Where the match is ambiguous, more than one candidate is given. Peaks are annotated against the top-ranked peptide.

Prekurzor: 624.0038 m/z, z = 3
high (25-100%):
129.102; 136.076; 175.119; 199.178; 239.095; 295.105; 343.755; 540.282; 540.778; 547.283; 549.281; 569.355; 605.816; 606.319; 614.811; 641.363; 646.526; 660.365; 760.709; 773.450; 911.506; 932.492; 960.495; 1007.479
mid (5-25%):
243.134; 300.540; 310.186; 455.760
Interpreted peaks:
175.119	y1
547.283	y5
660.365	y6
773.450	y7
455.760	y8²⁺
641.363	b7
960.495	b10
549.281	b11²⁺
605.816	b12²⁺
606.319	y11-H2O²⁺
540.282	b11-H2O²⁺
932.492	a10
Peptide call: RGGASVLMSTHILATAER
Match probability: 90%
Modifications: none | Formula: C78H136N26O25S | Calculated mass: 1868.9891 Da | Mass error: +0.3 ppm | Bonds covered: 6 of 17 | Observed mass: 1868.990 Da

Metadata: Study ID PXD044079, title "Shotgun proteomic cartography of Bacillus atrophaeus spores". The sample analysed here came from Bacillus atrophaeus ATCC 9372. Experimental condition: strain: ATCC 9372; material: spores; extract: SDS-PAGE single band, trypsin digest. Peptides were generated by digestion with trypsin. The experiment used Q Exactive HF as its mass spectrometer.